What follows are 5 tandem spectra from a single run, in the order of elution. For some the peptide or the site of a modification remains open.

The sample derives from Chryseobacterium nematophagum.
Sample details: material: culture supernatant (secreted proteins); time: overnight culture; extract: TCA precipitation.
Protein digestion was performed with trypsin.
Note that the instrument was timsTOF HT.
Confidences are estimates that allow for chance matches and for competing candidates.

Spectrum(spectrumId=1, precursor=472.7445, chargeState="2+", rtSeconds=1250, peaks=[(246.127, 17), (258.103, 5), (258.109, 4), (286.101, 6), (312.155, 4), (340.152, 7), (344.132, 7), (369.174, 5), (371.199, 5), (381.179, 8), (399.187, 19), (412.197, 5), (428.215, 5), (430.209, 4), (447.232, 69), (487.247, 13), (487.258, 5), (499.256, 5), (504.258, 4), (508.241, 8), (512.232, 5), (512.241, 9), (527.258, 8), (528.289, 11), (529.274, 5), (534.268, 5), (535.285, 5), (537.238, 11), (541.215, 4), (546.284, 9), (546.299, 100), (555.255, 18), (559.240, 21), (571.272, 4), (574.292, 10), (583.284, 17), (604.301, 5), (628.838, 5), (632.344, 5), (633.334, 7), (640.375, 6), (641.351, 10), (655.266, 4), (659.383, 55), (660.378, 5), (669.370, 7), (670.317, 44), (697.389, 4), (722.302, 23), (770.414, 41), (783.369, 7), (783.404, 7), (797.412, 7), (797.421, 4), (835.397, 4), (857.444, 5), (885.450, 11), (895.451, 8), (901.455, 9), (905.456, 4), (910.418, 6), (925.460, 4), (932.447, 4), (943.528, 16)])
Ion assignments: 258.109 (a3), 286.101 (b3), 312.155 (internal SE(-18.01)L), 381.179 (b4-H2O), 399.187 (b4), 447.232 (y4), 528.289 (y5-H2O), 529.274 (y5-NH3), 546.299 (y5), 659.383 (y6), 770.414 (y7), 857.444 (y8)
Sequence: SSE(-18.01)LVSANR
Conf.: 80%
Lower-ranked matches: SS(-18.01)ELVSANR (confidence 5%)
Precursor neutral mass: 943.474 Da

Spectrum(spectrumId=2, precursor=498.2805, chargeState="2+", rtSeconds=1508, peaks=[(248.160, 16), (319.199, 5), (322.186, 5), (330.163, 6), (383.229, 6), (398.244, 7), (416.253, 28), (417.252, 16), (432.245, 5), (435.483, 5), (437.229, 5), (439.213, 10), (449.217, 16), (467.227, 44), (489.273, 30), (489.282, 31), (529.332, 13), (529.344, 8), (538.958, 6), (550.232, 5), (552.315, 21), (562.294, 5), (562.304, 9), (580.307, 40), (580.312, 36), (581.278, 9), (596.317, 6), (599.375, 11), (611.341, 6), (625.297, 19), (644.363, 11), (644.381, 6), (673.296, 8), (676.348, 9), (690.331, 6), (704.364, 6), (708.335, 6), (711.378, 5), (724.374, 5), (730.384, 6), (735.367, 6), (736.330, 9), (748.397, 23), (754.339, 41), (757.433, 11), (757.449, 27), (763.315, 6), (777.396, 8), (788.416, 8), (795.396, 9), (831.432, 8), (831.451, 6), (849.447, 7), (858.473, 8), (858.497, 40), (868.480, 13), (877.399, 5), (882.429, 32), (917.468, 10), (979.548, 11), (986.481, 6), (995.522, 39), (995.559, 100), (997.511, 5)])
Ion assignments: 248.160 (y2), 319.199 (y3), 383.229 (internal IPAT), 398.244 (y4-H2O), 416.253 (y4), 449.217 (b4-H2O), 467.227 (b4), 489.273 (prec-H2O²⁺), 529.332 (y5), 552.315 (a5), 562.294 (b5-H2O), 580.307 (b5), 644.363 (y6), 730.384 (b7-H2O), 748.397 (b7), 757.449 (y7), 831.432 (b8-H2O), 849.447 (b8), 858.497 (y8), 995.559 (prec)
Sequence: HTLDIPATK
Conf.: 99%
Lower-ranked matches: none in contention
Modified residues: none
Formula: C44H74N12O14
Precursor mass error: +1.7 ppm
Backbone bonds with an ion: 8 of 8
Precursor neutral mass: 994.546 Da
Cleavage: one end was not made by the enzyme
Order not shown by the fragments: none

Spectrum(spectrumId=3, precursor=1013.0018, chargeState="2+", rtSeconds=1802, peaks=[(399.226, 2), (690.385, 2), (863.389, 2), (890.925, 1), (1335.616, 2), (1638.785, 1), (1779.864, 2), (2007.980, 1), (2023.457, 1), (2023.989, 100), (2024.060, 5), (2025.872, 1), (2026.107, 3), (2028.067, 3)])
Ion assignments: 399.226 (b4), 690.385 (b6), 863.389 (y8), 1335.616 (y12)
Sequence: VVAQ(+0.98)YKPVFEGNDSTQNK
Conf.: 55%
Lower-ranked matches: none in contention
Precursor neutral mass: 2023.989 Da

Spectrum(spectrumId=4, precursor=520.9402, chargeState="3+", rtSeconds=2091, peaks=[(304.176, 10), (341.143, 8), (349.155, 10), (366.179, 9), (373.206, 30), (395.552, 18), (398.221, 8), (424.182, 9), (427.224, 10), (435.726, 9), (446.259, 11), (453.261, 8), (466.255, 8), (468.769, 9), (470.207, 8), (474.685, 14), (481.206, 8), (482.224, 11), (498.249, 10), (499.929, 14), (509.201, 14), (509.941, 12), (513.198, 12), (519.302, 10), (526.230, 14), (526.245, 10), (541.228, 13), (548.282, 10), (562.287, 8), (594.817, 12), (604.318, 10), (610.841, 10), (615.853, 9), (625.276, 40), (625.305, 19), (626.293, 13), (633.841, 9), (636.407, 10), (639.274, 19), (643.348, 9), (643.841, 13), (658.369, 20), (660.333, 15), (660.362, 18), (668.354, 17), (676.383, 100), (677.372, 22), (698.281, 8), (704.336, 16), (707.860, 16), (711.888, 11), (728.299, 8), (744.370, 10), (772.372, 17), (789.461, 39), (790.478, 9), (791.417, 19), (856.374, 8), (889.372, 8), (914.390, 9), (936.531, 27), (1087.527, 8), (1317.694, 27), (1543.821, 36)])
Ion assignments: 304.176 (internal FR), 341.143 (b3), 373.206 (y3), 468.769 (y7²⁺), 509.201 (b5-NH3), 526.230 (b5), 594.817 (b10²⁺), 610.841 (y10²⁺), 625.305 (b6), 643.348 (b11²⁺), 658.369 (y5-H2O), 668.354 (y11²⁺), 676.383 (y5), 707.860 (b12²⁺), 744.370 (a7), 772.372 (b7), 789.461 (y6), 936.531 (y7), 1317.694 (y11-H2O)
Sequence: D(-18.01)KDGQVFLFRPEK
Conf.: 70%
Lower-ranked matches: DKD(-18.01)GQVFLFRPEK (confidence 20%)
Precursor neutral mass: 1559.799 Da

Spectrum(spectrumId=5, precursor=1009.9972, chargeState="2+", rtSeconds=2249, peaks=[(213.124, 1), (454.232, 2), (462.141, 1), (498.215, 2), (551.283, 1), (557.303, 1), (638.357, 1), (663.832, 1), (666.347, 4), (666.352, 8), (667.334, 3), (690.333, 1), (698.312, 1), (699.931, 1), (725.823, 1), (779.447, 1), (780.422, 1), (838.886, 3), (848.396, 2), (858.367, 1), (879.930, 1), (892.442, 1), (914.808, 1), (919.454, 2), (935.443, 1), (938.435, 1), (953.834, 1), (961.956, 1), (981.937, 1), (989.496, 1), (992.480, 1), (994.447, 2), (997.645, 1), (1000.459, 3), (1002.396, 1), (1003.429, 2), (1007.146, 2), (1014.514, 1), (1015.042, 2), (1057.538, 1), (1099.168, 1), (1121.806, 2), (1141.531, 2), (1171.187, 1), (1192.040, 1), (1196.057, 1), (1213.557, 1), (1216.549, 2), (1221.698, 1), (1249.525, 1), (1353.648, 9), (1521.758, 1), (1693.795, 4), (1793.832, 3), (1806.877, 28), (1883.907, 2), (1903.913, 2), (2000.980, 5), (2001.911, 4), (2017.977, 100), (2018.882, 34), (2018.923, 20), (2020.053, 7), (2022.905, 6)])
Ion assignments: 213.124 (y2), 498.215 (b4), 551.283 (y5-H2O), 666.347 (y6), 838.886 (b15-NH3²⁺), 1353.648 (b12), 1521.758 (y14), 1693.795 (b15), 1806.877 (b16), 1903.913 (b17)
Sequence: SHC(+57.02)IAEVEKDAIPENLPP
Conf.: 55%
Lower-ranked matches: none in contention
Precursor neutral mass: 2017.980 Da